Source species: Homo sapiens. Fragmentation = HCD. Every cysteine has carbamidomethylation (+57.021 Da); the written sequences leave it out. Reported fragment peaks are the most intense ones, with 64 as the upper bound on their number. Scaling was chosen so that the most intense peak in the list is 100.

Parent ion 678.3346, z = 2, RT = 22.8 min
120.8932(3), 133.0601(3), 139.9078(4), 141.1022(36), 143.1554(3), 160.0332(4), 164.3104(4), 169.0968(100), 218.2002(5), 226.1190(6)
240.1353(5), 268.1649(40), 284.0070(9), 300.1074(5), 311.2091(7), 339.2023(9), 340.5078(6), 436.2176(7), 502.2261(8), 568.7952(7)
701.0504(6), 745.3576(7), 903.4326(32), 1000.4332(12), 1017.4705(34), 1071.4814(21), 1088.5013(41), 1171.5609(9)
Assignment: PAVANGTSRPQGSN
Match probability: 99%
PTMs: none; Molecular formula: C54H90N20O21; Calculated monoisotopic mass: 1354.6589 Da; Precursor mass error: -3.2 ppm; Matched intensity: 86%; From protein: ELL-associated factor 1 (EAF1, Q96JC9); Residues: 234-247; Precursor neutral mass: 1354.655 Da; Order taken from the database: P1-A2, G6-T7, S8-R9, P10-G12
Peak assignments: y1 133.0601; a2 141.1022; b2 169.0968; PQ internal 226.1190; b3 268.1649; a4 311.2091; b4 339.2023; b5-NH3 436.2176; y5 502.2261; b12^2 568.7952; y7 745.3576; y9 903.4326; y10-NH3 1000.4332; y10 1017.4705; y11-NH3 1071.4814; y11 1088.5013